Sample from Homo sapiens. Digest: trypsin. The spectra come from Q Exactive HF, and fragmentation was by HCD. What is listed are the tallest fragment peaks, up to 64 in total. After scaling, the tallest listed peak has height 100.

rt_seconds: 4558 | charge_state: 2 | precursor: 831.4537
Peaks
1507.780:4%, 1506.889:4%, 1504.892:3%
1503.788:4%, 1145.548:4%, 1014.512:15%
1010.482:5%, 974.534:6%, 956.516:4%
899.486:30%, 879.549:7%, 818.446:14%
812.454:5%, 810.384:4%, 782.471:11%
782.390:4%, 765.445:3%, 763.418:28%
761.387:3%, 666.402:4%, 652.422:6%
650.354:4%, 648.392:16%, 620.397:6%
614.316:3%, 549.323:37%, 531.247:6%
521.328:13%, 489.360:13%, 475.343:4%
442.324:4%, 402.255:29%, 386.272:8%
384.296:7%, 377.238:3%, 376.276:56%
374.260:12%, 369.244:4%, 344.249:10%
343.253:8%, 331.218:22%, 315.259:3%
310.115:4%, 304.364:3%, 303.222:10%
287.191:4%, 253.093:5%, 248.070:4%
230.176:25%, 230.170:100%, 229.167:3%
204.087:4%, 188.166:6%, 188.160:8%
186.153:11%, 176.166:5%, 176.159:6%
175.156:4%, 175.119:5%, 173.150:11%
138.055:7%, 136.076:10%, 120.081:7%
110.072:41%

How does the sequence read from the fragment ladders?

The precursor is at m/z 831.4537, its charge is 2+, and its neutral mass is 1660.893 Da.

From the C-terminus, the y series, with water plus one proton (19.018) as its origin:
y1 376.276: +357.258 = K(+229.16)
y2 489.360: +113.084 = L/I
y3 652.422: +163.062 = Y
y4 812.454: +160.032 = C(+57.02)
y5 899.486: +87.032 = S
y6 1014.512: +115.026 = perhaps D
How far from the last y ion to MH+? 647.39 = an unassigned stretch

Reading the b ions from the N-terminus, with a proton (1.007) as the start:
b1 331.218: +330.211 = T with the terminal +229.16
b2 402.255: +71.037 = A
b3 549.323: +147.068 = F
b4 648.392: +99.069 = V
b5 763.418: +115.026 = perhaps D
b7 1010.482: +247.064 = possibly C(+57.02) + S (order not shown)
Difference between MH+ less water and the last b ion: 633.41 = an unassigned stretch

Together the steps give [+229.1629]-TAFV(115.026 Da)SC[+57.0215]YLK[+229.1629], with each open stretch written as its mass. Read L as L or I.

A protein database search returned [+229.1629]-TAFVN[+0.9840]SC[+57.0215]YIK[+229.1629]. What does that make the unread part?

- N[+0.9840]: calculated 115.027, observed 115.026
Total: 1660.890 Da calculated, 1660.893 Da from the precursor.

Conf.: 0.99
Fragment assignments: 230.170: cleaved tag, 376.276: y1, 549.323: b3, 899.486: y5, 402.255: b2, 763.418: b5, 331.218: b1, 648.392: b4, 1014.512: y6, 489.360: y2, 521.328: a3, 374.260: a2, 303.222: a1, 136.076: immonium Y, 120.081: immonium F, 652.422: y3, 620.397: a4, 1010.482: b7, 812.454: y4, 248.070: int. SC[+57.0215]